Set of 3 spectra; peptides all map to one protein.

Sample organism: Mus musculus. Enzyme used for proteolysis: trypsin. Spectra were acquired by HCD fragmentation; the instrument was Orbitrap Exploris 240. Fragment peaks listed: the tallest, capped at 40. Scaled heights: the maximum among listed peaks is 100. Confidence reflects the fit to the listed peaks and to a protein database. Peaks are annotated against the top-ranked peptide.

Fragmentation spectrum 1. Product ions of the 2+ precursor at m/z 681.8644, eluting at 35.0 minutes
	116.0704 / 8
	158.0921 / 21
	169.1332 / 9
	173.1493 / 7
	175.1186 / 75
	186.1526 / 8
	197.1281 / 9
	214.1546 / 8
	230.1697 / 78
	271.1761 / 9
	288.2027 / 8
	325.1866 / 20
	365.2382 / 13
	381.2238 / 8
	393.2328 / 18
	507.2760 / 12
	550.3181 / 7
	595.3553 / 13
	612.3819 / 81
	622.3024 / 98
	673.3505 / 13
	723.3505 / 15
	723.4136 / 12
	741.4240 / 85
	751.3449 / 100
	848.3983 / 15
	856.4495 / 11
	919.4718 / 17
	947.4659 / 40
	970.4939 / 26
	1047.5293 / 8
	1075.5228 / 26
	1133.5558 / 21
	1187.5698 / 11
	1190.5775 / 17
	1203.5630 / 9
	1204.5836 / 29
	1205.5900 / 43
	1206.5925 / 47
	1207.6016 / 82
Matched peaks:
175.1186	y1
288.2027	y2
612.3819	y5
741.4240	y6
856.4495	y7
970.4939	y8
393.2328	b1
507.2760	b2
622.3024	b3
751.3449	b4
848.3983	b5
947.4659	b6
1075.5228	b7
158.0921	y1-NH3
271.1761	y2-NH3
595.3553	y5-NH3
723.4136	y6-H2O
365.2382	a1
723.3505	a4
919.4718	a6
1047.5293	a7
673.3505	p-NH3++
169.1332	internal PV-CO
197.1281	internal PV
325.1866	internal PVQ
230.1697	intact tag
Best match: [TMT6plex]-YNDEPVQIR
Assignment confidence: 99%

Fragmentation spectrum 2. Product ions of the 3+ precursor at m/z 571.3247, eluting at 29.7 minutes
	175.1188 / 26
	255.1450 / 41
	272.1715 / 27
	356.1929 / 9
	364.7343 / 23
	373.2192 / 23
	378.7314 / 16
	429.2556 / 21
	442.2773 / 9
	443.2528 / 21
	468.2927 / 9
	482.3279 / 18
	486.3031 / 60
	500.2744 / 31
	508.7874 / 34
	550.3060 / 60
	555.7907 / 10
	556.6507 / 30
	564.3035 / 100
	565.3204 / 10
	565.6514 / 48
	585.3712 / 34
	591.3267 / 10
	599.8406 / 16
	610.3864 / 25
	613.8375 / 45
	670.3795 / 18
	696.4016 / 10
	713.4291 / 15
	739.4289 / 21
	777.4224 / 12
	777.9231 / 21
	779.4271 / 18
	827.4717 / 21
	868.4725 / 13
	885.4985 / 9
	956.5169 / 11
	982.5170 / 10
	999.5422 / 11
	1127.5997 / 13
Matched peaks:
175.1188	y1
272.1715	y2
373.2192	y3
486.3031	y4
585.3712	y5
713.4291	y6
827.4717	y7
956.5169	y8
378.7314	b4++
885.4985	b5
443.2528	b5++
999.5422	b6
500.2744	b6++
1127.5997	b7
564.3035	b7++
613.8375	b8++
670.3795	b9++
255.1450	y2-NH3
356.1929	y3-NH3
468.2927	y4-H2O
696.4016	y6-NH3
482.3279	b2-NH3
610.3864	b3-NH3
739.4289	b4-NH3
868.4725	b5-NH3
982.5170	b6-NH3
555.7907	b7-NH3++
565.3204	p-H2O+++
565.6514	p-NH3+++
Best match: [TMT6plex]-RLQEENQVITPR
Assignment confidence: 99%

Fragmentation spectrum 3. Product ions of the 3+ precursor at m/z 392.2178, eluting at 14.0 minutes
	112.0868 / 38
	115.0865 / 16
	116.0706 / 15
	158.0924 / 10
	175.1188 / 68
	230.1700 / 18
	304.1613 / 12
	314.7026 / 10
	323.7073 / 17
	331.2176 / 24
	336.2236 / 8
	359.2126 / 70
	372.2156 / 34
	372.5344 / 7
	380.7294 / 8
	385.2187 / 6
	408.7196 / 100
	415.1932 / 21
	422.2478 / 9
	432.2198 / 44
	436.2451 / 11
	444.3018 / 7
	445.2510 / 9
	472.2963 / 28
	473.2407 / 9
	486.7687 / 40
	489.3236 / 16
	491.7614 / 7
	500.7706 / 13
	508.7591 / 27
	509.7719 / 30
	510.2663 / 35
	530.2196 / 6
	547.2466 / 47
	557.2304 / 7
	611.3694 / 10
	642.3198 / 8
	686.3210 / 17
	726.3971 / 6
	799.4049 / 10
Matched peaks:
175.1188	y1
304.1613	y2
432.2198	y3
547.2466	y4
408.7196	y6++
359.2126	b1
472.2963	b2
314.7026	b3++
372.2156	b4++
436.2451	b5++
500.7706	b6++
158.0924	y1-NH3
415.1932	y3-NH3
530.2196	y4-NH3
686.3210	y5-NH3
799.4049	y6-NH3
611.3694	b3-NH3
726.3971	b4-NH3
491.7614	b6-H2O++
331.2176	a1
444.3018	a2
385.2187	internal IRD
112.0868	Imm-R-NH3
230.1700	intact tag
Best match: [TMT6plex]-EIRDQER
Assignment confidence: 99%

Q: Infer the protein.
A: Villin-1 (Vil1, Q62468).

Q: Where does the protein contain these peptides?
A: EIRDQER (196-202), YNDEPVQIR (470-478), RLQEENQVITPR (609-620).

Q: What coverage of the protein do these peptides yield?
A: covered=28; length=827 residues; coverage=3%